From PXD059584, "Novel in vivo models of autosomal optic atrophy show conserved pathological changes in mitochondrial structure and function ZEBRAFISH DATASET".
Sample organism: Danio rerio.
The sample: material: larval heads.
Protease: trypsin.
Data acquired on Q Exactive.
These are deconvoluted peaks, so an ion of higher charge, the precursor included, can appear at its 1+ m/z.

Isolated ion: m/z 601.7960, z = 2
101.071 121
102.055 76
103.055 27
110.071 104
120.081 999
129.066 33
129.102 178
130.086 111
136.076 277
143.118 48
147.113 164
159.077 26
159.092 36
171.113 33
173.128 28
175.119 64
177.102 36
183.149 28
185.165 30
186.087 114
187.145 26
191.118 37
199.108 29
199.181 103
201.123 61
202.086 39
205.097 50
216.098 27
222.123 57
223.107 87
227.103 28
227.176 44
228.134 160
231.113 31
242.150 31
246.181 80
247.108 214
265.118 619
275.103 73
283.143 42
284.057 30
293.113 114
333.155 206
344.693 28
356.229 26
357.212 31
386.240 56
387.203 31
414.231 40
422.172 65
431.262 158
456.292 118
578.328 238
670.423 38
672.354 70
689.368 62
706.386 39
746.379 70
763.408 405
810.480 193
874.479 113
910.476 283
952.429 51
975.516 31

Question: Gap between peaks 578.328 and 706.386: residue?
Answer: Observed difference: 128.058. Matching residue: glutamine (Q). Residue mass: 128.059.

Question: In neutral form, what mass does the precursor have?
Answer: That works out to 1201.577 Da: (m/z − 1.00728) × 2.

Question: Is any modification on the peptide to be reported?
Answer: None to report.

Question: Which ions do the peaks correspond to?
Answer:
* 147.113 = y1
* 246.181 = y2
* 431.262 = y4
* 578.328 = y5
* 706.386 = y6
* 763.408 = y7
* 910.476 = y8
* 293.113 = b2
* 129.102 = y1-H2O
* 130.086 = y1-NH3
* 356.229 = y3-H2O
* 357.212 = y3-NH3
* 414.231 = y4-NH3
* 746.379 = y7-NH3
* 275.103 = b2-H2O
* 422.172 = b3-H2O
* 102.055 = a1
* 265.118 = a2
* 177.102 = int. FG-CO
* 186.087 = int. GQ
* 205.097 = int. FG
* 228.134 = int. QV
* 333.155 = int. FGQ
* 101.071 = imm(Q)
* 120.081 = imm(F)
* 136.076 = imm(Y)

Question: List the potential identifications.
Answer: EYFGQFGQVK [almost certain]